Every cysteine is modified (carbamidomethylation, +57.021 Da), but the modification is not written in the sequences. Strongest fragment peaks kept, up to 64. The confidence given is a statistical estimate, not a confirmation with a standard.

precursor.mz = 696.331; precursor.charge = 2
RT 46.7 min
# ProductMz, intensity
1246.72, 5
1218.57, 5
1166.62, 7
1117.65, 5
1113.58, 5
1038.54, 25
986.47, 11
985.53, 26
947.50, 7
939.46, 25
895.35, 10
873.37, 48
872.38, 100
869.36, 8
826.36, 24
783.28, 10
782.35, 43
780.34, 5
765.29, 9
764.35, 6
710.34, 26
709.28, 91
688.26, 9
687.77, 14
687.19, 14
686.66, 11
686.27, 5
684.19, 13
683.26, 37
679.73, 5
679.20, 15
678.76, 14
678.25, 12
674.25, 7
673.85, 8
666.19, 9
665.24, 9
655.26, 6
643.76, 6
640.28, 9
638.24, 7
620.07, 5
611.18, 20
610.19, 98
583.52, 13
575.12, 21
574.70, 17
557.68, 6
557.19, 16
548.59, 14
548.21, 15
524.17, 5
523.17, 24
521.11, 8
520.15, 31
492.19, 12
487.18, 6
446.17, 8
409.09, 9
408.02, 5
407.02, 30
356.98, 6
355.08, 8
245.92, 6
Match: YDQLYVSNYAR (prob. 99%)
PTMs: none
Chemical formula: C63H90N16O20
Monoisotopic mass: 1390.6517 Da
Share of listed intensity explained: 69%
Cleavages seen: 7 of 10
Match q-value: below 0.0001
Observed mass: 1390.647 Da
Order not fixed by the main ion series: Y1-D2, Y9-R11
Fragment assignments:
- 355.08: y6^2+
- 407.02: b3
- 408.02: b3 isotope
- 409.09: y3
- 492.19: a4
- 520.15: b4
- 521.11: b4 isotope
- 523.17: y4
- 524.17: y4 isotope
- 548.21: y9-H2O^2+
- 557.19: y9^2+
- 610.19: y5
- 611.18: y5 isotope
- 655.26: a5
- 665.24: b5-H2O
- 666.19: b5-NH3
- 683.26: b5
- 684.19: b5 isotope
- 687.19: parent-H2O^2+
- 709.28: y6
- 710.34: y6 isotope
- 764.35: b6-H2O
- 765.29: b6-NH3
- 782.35: b6
- 783.28: b6 isotope
- 869.36: b7
- 872.38: y7
- 873.37: y7 isotope
- 985.53: y8
- 986.47: y8 isotope
- 1113.58: y9

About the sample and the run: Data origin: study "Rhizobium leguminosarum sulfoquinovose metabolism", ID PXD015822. The sample under study is from Rhizobium cf. leguminosarum. Sample conditions: material: whole cell lysate; treatment: sulfoquinovose. The protease used was trypsin. Precursors were fragmented using CID; instrument: LTQ Orbitrap Elite. Low-resolution MS/MS; allow 0.5 m/z on fragment masses.